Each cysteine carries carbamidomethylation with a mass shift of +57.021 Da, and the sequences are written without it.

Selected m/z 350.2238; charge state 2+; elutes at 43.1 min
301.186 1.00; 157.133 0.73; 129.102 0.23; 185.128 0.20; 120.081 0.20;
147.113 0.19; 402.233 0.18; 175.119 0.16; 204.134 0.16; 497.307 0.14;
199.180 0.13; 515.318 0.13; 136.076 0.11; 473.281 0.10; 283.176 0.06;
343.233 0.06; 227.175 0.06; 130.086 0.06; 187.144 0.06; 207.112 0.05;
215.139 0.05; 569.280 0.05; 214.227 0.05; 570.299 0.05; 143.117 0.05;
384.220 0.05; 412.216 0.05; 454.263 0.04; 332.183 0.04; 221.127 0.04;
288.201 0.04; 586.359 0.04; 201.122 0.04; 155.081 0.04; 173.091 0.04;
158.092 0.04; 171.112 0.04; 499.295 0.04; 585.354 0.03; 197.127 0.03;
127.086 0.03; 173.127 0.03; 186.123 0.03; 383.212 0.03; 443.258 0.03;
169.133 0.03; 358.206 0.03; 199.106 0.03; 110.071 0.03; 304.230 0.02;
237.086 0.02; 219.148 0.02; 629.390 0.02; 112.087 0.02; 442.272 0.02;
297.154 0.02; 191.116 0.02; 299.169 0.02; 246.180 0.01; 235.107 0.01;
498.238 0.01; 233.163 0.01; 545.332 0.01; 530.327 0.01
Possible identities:
1) ALLTPGK: good, 95%
Modifications: none | Formula: C32H58N8O9 | Theoretical neutral mass: 698.4327 Da | Precursor mass error: +0.5 ppm | Intensity explained: 68% | Bond coverage: 5 of 6 | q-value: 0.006 | Neutral mass: 698.433 Da
Interpreted peaks: int. PG-CO at 127.086 | y_1-H2O at 129.102 | y_1-NH3 at 130.086 | y_1 at 147.113 | int. PG at 155.081 | a_2 at 157.133 | int. TP-CO at 171.112 | b_2 at 185.128 | y_2-H2O at 186.123 | int. LT-CO at 187.144 | int. LT-H2O at 197.127 | int. TP at 199.106 | int. LL-CO at 199.180 | y_2 at 204.134 | int. LT at 215.139 | int. LL at 227.175 | y_3-H2O at 283.176 | y_3 at 301.186 | y_4-H2O at 384.220 | y_4 at 402.233 | y_5-H2O at 497.307 | y_5 at 515.318

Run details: The digest was prepared with trypsin. The instrument in this experiment was Q Exactive HF.